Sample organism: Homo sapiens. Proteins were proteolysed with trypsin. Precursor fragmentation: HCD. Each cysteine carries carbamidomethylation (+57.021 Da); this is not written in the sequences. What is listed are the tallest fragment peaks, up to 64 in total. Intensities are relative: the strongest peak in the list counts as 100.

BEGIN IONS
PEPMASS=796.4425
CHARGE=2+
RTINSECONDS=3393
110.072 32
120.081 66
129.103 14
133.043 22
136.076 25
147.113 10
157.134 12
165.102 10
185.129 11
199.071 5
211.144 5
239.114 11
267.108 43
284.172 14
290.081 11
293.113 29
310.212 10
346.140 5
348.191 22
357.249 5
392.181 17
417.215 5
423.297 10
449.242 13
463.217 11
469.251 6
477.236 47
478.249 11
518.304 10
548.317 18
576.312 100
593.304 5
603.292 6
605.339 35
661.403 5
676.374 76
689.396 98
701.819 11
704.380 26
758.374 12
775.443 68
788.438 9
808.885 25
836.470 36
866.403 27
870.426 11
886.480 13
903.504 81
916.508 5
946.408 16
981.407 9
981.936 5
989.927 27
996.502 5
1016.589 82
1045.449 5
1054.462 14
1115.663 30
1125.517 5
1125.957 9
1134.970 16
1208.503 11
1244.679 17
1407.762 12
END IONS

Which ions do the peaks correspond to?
{"147.113": "y1 +K", "518.304": "y5", "605.339": "y6 +S", "676.374": "y7 +A", "775.443": "y8 +V", "903.504": "y9 +Q", "1016.589": "y10 +L", "1115.663": "y11 +V", "1407.762": "y13 +YE", "704.380": "y13(2+)", "185.129": "b2 +AI", "348.191": "b3 +Y", "477.236": "b4 +E", "576.312": "b5 +V", "689.396": "b6 +L", "916.508": "b8 +QV", "129.103": "y1-H2O", "886.480": "y9-NH3", "157.134": "a2", "449.242": "a4", "293.113": "int(YE)", "392.181": "int(YEV)", "136.076": "imm. Y"}

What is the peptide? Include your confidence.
{"AIYEVLQVASSRAGK": "99%"}

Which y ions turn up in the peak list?
y1, y5, y6, y7, y8, y9, y10, y11 and y13.